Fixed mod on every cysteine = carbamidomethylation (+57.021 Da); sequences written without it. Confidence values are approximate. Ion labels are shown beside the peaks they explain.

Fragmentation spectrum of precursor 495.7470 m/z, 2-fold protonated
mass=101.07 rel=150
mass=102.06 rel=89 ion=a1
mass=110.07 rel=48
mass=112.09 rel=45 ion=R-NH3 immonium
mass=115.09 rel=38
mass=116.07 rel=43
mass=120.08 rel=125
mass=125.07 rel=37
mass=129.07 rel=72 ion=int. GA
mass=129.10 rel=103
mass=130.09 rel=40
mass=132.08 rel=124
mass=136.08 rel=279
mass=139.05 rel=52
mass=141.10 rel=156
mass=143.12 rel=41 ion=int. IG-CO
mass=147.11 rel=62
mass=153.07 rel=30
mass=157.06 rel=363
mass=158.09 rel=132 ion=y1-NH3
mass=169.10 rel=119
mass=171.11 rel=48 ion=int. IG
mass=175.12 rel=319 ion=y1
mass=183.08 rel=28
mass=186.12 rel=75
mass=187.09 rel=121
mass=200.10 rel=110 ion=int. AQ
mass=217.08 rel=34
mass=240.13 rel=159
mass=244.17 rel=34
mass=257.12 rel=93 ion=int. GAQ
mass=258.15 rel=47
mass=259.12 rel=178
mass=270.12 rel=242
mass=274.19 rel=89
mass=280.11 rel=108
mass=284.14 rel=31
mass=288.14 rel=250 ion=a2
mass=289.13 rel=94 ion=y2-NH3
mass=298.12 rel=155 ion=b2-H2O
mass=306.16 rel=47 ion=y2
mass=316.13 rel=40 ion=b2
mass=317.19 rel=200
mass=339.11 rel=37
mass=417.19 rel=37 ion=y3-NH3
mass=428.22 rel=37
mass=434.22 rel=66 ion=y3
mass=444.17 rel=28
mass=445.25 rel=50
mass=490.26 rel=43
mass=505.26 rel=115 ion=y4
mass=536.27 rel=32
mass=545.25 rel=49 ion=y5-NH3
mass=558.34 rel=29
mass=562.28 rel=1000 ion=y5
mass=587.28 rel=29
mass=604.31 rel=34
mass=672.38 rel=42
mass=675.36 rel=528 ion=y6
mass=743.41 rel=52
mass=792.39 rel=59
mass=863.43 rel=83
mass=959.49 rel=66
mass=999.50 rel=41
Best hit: EWIGAQMR, probability 0.99
Formula: C43H67N13O12S
Intensity explained: 47%
Bonds covered: 6 of 7
Source protein: ADP-ribosylglycohydrolase (HMPREF9195_01188, A0AA87NMG5)
Protein positions: 259-266
Neutral mass: 989.479 Da
Order not shown by the fragments: E1-W2

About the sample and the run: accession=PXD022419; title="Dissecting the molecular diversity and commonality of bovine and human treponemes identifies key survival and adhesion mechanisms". Sample details: material: cell pellet. Cleavage enzyme: trypsin. The peptides were measured on Q Exactive.